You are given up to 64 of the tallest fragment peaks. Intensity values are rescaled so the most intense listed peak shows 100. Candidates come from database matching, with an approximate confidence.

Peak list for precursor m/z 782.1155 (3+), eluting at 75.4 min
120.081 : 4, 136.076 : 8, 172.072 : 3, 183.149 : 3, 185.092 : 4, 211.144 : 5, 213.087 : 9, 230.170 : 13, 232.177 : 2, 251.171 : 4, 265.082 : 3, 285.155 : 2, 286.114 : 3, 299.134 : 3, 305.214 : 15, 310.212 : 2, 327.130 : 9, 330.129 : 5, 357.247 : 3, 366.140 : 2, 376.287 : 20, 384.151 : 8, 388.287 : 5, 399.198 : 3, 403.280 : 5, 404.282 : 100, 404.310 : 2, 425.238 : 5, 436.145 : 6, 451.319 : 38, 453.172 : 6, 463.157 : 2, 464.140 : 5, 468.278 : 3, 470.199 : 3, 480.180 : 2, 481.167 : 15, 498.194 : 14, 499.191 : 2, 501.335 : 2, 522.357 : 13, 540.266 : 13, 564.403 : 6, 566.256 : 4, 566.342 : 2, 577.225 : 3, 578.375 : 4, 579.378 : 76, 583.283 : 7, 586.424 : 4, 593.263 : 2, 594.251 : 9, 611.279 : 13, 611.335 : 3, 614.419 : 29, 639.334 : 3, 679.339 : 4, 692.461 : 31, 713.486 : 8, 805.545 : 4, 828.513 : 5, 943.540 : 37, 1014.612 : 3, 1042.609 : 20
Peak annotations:
451.319	y(1) +K(+304.21)
522.357	y(2) +A
579.378	y(3) +G
692.461	y(4) +I
805.545	y(5) +L
403.280	y(5)(2+)
404.282	b(1) +(+304.21)-V
501.335	b(2) +P
614.419	b(3) +L
713.486	b(4) +V
828.513	b(5) +D
943.540	b(6) +D
1042.609	b(7) +V
376.287	a(1)
586.424	a(3)
1014.612	a(7)
172.072	int(NG)
183.149	int(PL-CO)
185.092	int(PD-CO)
211.144	int(PL)
213.087	int(PD)
285.155	int(GNL)
286.114	int(NGN)
310.212	int(PLV)
327.130	int(PDN)
330.129	int(VDD)
384.151	int(PDNG)
399.198	int(NGNL)
425.238	int(PLVD)
498.194	int(PDNGN)
540.266	int(PLVDD)
611.279	int(PDNGNL)
639.334	int(PLVDDV)
305.214	intact tag
Best hit: (+304.21)-VPLVDDVPDNGNLIGAK(+304.21) (firm, 99%)
PTMs: a TMTpro tag on the N-terminus and a TMTpro tag on K17 | Molecular formula: C92[13C]14H176N22[15N]4O32 | Mass error: -2.1 ppm | Intensity explained: 79% | Neutral mass: 2343.325 Da | Order taken from the database: P8-N12

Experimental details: Sample from Arabidopsis thaliana. The sample: material: seedlings; medium: MS solid medium. Digestion protease: trypsin. Fragmentation was carried out by HCD, with Q Exactive HF as the instrument.